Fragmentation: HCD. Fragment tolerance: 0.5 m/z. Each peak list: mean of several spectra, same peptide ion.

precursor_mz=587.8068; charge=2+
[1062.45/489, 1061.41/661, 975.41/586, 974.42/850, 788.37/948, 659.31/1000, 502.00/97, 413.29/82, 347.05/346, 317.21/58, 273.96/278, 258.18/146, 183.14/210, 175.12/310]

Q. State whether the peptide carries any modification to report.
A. The answer is no.

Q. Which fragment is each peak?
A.
175.12 y1
347.05 y3
659.31 y7
788.37 y8
974.42 y10
1061.41 y11
258.18 b3
183.14 b2-18
975.41 y10+i
1062.45 y11+i

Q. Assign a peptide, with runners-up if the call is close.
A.
#1 LSGEEAAGITAR 0.99

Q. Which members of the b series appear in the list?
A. b3.